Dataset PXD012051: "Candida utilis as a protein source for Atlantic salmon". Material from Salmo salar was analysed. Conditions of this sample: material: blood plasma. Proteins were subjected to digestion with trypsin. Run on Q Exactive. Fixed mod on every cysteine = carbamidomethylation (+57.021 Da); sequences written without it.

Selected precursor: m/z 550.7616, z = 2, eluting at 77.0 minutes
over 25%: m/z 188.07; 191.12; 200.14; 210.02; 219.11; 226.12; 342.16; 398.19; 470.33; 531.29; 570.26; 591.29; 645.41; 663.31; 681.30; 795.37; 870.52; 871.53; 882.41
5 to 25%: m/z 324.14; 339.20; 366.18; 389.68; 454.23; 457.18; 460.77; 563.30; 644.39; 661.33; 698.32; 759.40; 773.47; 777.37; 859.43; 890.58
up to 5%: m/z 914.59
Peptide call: FASPQLDHW
Probability correct: 0.99
Molecular formula: C52H69N13O14
Calculated mass: 1099.5087 Da
Precursor mass error: -0.0 ppm
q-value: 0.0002
Neutral mass: 1099.509 Da
Peptide ends: one end was not made by the enzyme
Residues the ladder does not order: F1-A2, H8-W9
Annotated peaks: 191.12: a2, 219.11: b2, 324.14: y2-18, 339.20: internal PQL, 342.16: y2, 366.18: internal LDH, 389.68: y6-17(2+), 398.19: y6(2+), 454.23: internal PQLD, 457.18: y3, 570.26: y4, 591.29: internal PQLDH, 681.30: y5-17, 698.32: y5, 777.37: y6-18, 795.37: y6, 882.41: y7